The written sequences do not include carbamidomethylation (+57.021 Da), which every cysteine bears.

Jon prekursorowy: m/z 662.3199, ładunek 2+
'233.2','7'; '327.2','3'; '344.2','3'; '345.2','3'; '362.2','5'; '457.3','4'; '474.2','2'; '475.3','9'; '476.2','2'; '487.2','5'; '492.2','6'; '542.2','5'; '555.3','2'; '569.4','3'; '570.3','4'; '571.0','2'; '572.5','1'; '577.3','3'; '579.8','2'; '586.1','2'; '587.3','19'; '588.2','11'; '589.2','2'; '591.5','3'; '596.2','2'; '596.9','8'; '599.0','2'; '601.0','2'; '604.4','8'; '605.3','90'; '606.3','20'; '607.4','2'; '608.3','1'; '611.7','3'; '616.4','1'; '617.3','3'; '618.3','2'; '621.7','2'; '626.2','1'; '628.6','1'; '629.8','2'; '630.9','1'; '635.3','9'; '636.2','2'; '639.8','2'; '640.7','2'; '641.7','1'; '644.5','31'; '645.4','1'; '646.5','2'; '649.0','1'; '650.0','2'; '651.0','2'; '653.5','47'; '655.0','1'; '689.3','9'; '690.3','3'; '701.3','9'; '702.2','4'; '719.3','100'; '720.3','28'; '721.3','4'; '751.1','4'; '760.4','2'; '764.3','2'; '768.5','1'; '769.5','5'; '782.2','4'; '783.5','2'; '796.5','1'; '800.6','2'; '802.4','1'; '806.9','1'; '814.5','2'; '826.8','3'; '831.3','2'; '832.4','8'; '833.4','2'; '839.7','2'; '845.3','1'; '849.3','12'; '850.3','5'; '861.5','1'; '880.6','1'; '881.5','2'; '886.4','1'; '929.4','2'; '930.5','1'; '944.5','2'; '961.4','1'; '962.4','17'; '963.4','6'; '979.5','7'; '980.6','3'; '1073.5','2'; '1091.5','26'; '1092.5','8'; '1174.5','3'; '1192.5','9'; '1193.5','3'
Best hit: GGTEFIDELETL - very strong, 99%
PTMs: none
Formula: C58H90N12O23
Calculated monoisotopic mass: 1322.6242 Da
Mass error: +0.8 ppm
Explained intensity: 67%
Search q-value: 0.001
Observed mass: 1322.625 Da
What each peak is:
ion	m/z
y2	233.2
b4-H2O	327.2
y3-H2O	344.2
y3	362.2
y4-H2O	457.3
b5-H2O	474.2
y4	475.3
y4 M+1	476.2
b5	492.2
a6	577.3
b6-H2O	587.3
y5	604.4
b6	605.3
b6 M+1	606.3
p-H2O++	653.5
y6-H2O	701.3
y6	719.3
y7-H2O	814.5
b8-H2O	831.3
y7	832.4
y7 M+1	833.4
b8	849.3
b8 M+1	850.3
b9-H2O	944.5
b9	962.4
b9 M+1	963.4
y8	979.5
y8 M+1	980.6
b10-H2O	1073.5
b10	1091.5
b10 M+1	1092.5
b11-H2O	1174.5
b11	1192.5
b11 M+1	1193.5

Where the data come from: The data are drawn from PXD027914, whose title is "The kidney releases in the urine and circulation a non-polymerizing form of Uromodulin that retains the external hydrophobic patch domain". Organism: Homo sapiens. The sample: method: Orbitrap Fusion Lumos, chymotrypsin digest, CID. The digest was prepared with chymotrypsin. Fragment ions were generated by CID. MS2 resolution: low (0.5 m/z tolerance).